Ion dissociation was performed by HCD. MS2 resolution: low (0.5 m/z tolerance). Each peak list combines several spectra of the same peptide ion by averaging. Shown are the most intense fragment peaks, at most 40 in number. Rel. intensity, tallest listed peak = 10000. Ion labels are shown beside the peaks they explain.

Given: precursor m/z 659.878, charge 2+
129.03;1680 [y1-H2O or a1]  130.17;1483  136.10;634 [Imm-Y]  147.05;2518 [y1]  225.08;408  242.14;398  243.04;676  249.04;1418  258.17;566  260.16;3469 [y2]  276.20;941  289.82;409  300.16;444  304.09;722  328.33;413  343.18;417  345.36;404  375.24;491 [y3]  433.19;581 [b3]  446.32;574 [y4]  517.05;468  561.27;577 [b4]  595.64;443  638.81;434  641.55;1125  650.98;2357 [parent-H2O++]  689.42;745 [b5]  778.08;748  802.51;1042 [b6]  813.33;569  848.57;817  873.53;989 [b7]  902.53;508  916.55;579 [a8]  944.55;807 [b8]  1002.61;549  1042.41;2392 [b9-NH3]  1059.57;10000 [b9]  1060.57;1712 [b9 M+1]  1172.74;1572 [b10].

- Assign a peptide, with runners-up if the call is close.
  * RLYQQLAADLK: high

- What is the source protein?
  Exu regulon transcriptional regulator (exuR, P0ACL2), residues 8 to 18.

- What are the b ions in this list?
  b3, b4, b5, b6, b7, b8, b9 and b10.